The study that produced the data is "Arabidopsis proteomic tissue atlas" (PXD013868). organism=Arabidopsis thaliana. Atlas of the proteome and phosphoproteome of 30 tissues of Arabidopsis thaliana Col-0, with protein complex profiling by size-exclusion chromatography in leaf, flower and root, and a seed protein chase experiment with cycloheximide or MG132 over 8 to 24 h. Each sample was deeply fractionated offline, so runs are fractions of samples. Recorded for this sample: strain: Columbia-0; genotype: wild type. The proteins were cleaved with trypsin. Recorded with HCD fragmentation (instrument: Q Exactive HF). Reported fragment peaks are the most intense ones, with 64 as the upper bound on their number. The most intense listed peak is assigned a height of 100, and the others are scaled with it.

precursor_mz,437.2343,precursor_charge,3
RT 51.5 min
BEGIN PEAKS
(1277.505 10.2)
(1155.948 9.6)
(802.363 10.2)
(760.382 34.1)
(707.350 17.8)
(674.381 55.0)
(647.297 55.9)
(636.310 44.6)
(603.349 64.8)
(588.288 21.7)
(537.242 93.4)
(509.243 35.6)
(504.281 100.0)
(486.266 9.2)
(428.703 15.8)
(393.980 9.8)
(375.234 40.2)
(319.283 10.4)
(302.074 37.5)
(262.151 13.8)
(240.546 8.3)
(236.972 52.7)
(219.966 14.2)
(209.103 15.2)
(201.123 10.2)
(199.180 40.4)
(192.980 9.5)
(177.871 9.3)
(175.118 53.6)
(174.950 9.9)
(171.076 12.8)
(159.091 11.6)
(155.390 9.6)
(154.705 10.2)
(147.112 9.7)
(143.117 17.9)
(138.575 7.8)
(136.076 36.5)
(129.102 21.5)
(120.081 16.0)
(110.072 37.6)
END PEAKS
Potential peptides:
- AHDGGVVAVELSR	99%
Elemental formula: C55H92N18O19 | Calculated mass: 1308.6786 Da | Precursor error: +1.9 ppm | Bonds covered: 8 of 12 | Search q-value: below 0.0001 | Precursor neutral mass: 1308.681 Da
Labelled peaks: 175.12 y1 | 262.15 y2 | 375.23 y3 | 504.28 y4 | 603.35 y5 | 674.38 y6 | 209.10 b2 | 537.24 b6 | 636.31 b7 | 707.35 b8 | 486.27 y4-H2O | 509.24 a6 | 201.12 int(LS) | 110.07 imm H